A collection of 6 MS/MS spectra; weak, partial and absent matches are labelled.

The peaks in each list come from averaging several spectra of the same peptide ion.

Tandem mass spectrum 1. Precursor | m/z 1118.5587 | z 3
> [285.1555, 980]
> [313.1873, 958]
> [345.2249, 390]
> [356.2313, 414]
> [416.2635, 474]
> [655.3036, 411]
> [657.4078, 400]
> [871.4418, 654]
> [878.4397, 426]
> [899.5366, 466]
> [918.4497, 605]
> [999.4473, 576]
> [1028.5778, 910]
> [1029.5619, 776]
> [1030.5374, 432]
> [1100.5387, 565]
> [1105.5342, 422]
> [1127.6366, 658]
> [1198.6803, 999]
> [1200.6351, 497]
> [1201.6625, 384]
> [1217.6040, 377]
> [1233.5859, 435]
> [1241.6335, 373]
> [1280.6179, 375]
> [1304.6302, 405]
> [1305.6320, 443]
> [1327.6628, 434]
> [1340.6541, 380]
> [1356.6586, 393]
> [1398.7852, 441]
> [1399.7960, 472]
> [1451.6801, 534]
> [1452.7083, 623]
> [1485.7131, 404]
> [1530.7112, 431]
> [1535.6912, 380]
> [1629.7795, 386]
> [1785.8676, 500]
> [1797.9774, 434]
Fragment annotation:
416.2635  y4
1105.5342  y10
1233.5859  y11
1304.6302  y12
1451.6801  y13
1485.7131  y27(2+)
285.1555  b3
871.4418  b8
1785.8676  b17-H2O
313.1873  internal-ALGA
1305.6320  y12 13C
Likeliest peptide: GLNVMQN[+0.9840]LLTAHPDVQAVFAQNDEM[+15.9949]ALGALR - 0.85; or another sequence or form - 0.15
Matched intensity: 30%

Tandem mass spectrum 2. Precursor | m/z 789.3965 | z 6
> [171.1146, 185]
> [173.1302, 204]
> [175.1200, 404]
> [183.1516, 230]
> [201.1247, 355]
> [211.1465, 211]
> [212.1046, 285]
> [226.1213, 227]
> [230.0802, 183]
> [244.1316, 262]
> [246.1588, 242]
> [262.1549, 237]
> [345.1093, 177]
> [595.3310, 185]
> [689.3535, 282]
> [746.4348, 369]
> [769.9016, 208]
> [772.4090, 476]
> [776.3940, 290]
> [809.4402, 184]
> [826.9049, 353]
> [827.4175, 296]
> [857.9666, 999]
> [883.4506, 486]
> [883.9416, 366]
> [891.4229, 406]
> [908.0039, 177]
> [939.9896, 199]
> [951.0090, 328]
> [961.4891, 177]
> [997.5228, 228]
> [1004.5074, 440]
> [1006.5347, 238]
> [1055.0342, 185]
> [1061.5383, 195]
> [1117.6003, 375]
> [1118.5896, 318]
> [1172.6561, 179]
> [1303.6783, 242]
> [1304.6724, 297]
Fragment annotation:
175.1200  y1
262.1549  y2
595.3310  y9(2+)
1304.6724  y10
809.4402  y13(2+)
857.9666  y14(2+)
951.0090  y16(2+)
244.1316  b3
1006.5347  y17-NH3(2+)
226.1213  b3-H2O
Likeliest peptide: GVSFEIEHVEKDNPPQDLIDLN[+0.9840]PN[+0.9840]QSVPTLVDRELTLWESR - 0.20; or GVSFEIEHVEKDN[+0.9840]PPQDLIDLN[+0.9840]PNQSVPTLVDRELTLWESR - 0.20; or GVSFEIEHVEKDN[+0.9840]PPQDLIDLNPN[+0.9840]QSVPTLVDRELTLWESR - 0.15; or another sequence or form - 0.45
The doubt is over which residue is modified.

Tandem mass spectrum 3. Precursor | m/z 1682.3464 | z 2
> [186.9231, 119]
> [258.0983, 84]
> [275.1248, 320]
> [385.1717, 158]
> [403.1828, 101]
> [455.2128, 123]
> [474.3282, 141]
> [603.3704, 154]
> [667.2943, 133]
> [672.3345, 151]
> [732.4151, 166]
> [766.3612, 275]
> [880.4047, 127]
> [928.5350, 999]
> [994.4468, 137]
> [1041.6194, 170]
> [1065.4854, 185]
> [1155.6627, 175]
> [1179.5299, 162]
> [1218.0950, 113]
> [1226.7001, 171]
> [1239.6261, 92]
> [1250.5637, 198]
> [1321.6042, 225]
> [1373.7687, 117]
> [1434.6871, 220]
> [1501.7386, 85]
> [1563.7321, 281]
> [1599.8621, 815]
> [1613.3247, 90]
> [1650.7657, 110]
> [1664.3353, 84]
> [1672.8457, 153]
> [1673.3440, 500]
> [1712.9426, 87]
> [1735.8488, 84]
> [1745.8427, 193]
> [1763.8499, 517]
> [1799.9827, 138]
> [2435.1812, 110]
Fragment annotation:
474.3282  y4
603.3704  y5
732.4151  y6
928.5350  y8
1041.6194  y9
275.1248  b2
403.1828  b3
667.2943  b5
766.3612  b6
880.4047  b7
994.4468  b8
1065.4854  b9
1179.5299  b10
1250.5637  b11
1321.6042  b12
1434.6871  b13
1563.7321  b14
1650.7657  b15
1763.8499  b16
385.1717  b3-H2O
1745.8427  b16-H2O
1735.8488  a16
1673.3440  p-H2O(2+)
455.2128  internal-PVEE
Likeliest peptide: HHQTYVNNANAALESLPEFAN[+0.9840]LPVEELITK - 0.99
Matched intensity: 69%

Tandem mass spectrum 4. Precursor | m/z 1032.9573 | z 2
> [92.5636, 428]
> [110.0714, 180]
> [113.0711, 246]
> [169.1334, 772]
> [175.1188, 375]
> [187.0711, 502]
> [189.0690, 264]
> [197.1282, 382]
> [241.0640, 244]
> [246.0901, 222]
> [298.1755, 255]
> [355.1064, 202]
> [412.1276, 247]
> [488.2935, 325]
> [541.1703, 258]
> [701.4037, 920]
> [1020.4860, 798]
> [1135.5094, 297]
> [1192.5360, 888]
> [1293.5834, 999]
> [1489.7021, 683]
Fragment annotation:
175.1188  y1
1020.4860  y8
1135.5094  y9
1192.5360  y10
1293.5834  y11
1489.7021  y13
189.0690  b2
246.0901  b3
169.1334  internal-PV-CO
187.0711  internal-GE
197.1282  internal-PV
298.1755  internal-PVT
Likeliest peptide: GMGESNPVTGN[+0.9840]TC[+57.0215]DNVKQR - 0.85; or another sequence or form - 0.15
Matched intensity: 68%

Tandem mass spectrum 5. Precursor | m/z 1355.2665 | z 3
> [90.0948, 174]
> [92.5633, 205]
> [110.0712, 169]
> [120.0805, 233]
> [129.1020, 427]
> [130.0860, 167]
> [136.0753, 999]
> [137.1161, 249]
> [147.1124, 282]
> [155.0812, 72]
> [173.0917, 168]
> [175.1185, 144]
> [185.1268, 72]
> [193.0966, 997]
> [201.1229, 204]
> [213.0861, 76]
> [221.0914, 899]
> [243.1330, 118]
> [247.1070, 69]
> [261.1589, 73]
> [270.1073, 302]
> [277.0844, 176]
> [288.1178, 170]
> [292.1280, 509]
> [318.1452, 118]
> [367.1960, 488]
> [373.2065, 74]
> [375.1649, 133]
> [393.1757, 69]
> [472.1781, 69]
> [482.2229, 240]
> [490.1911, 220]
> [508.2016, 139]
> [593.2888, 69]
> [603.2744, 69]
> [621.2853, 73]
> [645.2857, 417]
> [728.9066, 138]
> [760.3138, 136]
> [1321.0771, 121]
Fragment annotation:
147.1124  y1
367.1960  y3
482.2229  y4
645.2857  y5
760.3138  y6
221.0914  b2
292.1280  b3
393.1757  b4
508.2016  b5
621.2853  b6
129.1020  y1-H2O
130.0860  y1-NH3
375.1649  b4-H2O
490.1911  b5-H2O
603.2744  b6-H2O
193.0966  a2
593.2888  a6
155.0812  internal-AT-H2O
173.0917  internal-AT
243.1330  internal-IE
270.1073  internal-ATD-H2O
277.0844  internal-EM[+15.9949]
288.1178  internal-ATD
318.1452  internal-M[+15.9949]IG
110.0712  imm(H)
120.0805  imm(F)
136.0753  imm(Y)
Likeliest peptide: GYATDIEM[+15.9949]IGIEDGIVEFHRN[+0.9840]NETTSCKYDYDGYK - 0.45; or GYATDIEM[+15.9949]IGIEDGIVEFHRNN[+0.9840]ETTSCKYDYDGYK - 0.45
The doubt is over which residue is modified.

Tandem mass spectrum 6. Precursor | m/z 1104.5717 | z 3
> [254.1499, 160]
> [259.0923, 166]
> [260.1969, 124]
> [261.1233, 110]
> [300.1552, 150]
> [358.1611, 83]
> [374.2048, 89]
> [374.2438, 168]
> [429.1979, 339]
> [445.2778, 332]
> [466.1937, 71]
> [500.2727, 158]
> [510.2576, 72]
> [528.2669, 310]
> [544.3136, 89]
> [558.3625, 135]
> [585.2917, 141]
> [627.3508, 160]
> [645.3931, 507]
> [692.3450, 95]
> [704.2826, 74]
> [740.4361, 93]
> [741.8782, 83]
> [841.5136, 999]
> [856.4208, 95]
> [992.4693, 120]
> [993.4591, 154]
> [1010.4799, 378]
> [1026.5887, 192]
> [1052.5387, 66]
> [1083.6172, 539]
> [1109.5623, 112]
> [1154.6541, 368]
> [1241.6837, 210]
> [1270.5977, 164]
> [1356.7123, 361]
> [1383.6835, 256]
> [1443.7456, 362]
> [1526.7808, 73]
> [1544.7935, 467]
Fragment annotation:
260.1969  y2
374.2438  y3
445.2778  y4
558.3625  y5
645.3931  y6
841.5136  y8
1026.5887  y10
1083.6172  y11
1154.6541  y12
1241.6837  y13
1356.7123  y14
1443.7456  y15
1544.7935  y16
300.1552  b3
429.1979  b4
528.2669  b5
585.2917  b6
1010.4799  b10
1270.5977  b12
1383.6835  b13
1526.7808  y16-H2O
510.2576  b5-H2O
992.4693  b10-H2O
993.4591  b10-NH3
500.2727  a5
254.1499  internal-VGP
259.0923  internal-EE
261.1233  internal-PY
358.1611  internal-EEV
374.2048  internal-PYI
544.3136  internal-PYIVA
Likeliest peptide: GIEEVGPN[+0.9840]NVPYIVATITSN[+0.9840]SAGGQPVSLANLK - 0.60; or GIEEVGPNN[+0.9840]VPYIVATITSN[+0.9840]SAGGQPVSLANLK - 0.35
The doubt is over which residue is modified.

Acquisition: Sample organism: Escherichia coli. The spectra were recorded with HCD fragmentation.